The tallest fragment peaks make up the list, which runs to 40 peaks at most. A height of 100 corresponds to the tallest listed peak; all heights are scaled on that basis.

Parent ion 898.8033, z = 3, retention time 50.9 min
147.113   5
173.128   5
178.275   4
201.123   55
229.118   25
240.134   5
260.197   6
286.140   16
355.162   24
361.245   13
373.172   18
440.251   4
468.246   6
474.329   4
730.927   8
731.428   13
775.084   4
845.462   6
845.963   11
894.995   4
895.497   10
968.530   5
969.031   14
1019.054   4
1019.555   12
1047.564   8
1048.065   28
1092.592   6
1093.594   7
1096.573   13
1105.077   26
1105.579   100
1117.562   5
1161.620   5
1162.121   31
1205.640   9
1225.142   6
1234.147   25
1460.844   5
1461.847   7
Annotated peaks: 147.113: y1+ +K, 260.197: y2+ +L, 361.245: y3+ +T, 474.329: y4+ +I, 1092.592: y9+, 1460.844: y12+ +VRI, 730.927: y12++, 845.462: y14++ +ND, 894.995: y15++ +V, 968.530: y16++ +F, 1019.054: y17++ +T, 1047.564: y18++ +G, 1105.077: y19++ +N[Deamidated], 1161.620: y20++ +L, 229.118: b2+ +DL, 286.140: b3+ +G, 373.172: b4+ +S, 1096.573: y19-NH3++, 1225.142: y22-NH3++, 355.162: b4-H2O+, 468.246: b5-H2O+, 201.123: a2+, 731.428: y12++ M+1, 845.963: y14++ M+1, 1093.594: y9+ M+1, 1461.847: y12+ M+1
Call: DLGSLN[Deamidated]GTFVNDVRIPEQTYITLK
Chance of being right: 85%
Formula: C120H192N30O40
Mass error: -1.2 ppm
Share of listed intensity explained: 54%
Residues whose order the peaks leave open: D1-L2, N11-D12, V13-I15, P16-Y20

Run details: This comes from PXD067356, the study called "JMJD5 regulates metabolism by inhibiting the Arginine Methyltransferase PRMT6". Organisms in this study: Homo sapiens and Mus musculus. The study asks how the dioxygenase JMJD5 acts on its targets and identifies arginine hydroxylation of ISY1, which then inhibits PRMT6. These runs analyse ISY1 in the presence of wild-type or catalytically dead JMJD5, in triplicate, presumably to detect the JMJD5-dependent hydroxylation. Conditions of this sample: genotype: JMJD5 catalytically dead mutant. Cleavage enzyme: trypsin. For these measurements the instrument was Orbitrap Fusion Lumos and fragmentation was done by HCD.